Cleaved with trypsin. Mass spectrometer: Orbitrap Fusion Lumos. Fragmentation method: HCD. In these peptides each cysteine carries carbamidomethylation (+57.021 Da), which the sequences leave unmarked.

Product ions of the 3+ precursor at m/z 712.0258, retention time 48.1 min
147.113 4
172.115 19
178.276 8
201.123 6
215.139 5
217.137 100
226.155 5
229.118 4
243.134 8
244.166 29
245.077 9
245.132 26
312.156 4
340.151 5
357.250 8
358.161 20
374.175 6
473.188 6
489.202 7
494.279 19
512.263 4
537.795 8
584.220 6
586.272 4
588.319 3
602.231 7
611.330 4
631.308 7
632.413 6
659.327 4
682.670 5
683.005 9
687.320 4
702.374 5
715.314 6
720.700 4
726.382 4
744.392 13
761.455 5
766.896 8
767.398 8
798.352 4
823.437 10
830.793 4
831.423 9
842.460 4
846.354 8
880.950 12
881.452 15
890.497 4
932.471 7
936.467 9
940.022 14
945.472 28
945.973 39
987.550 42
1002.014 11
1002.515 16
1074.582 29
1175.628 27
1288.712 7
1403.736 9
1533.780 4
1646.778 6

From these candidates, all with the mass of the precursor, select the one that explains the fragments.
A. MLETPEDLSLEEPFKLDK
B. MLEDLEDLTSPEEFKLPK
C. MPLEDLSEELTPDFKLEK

B; MLEDLEDLTSPEEFKLPK.

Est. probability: 0.99
Ions assigned: 147.11 (y1) | 244.17 (y2) | 357.25 (y3) | 632.41 (y5) | 761.46 (y6) | 890.50 (y7) | 987.55 (y8) | 494.28 (y8^2+) | 1074.58 (y9) | 537.80 (y9^2+) | 1175.63 (y10) | 588.32 (y10^2+) | 1288.71 (y11) | 1403.74 (y12) | 702.37 (y12^2+) | 766.90 (y13^2+) | 823.44 (y14^2+) | 880.95 (y15^2+) | 945.47 (y16^2+) | 1002.01 (y17^2+) | 245.13 (b2) | 374.18 (b3) | 489.20 (b4) | 846.35 (b7) | 226.16 (y2-H2O) | 936.47 (y16-H2O^2+) | 217.14 (a2) | 201.12 (int DL-CO) | 215.14 (int LT) | 229.12 (int DL) | 243.13 (int LE) | 245.08 (int ED) | 340.15 (int LED-H2O) | 358.16 (int LED) | 473.19 (int DLED) | 631.31 (int PEEFK) | 744.39 (int PEEFKL) | 767.40 (y13^2+ M+1) | 881.45 (y15^2+ M+1) | 945.97 (y16^2+ M+1) | 1002.52 (y17^2+ M+1)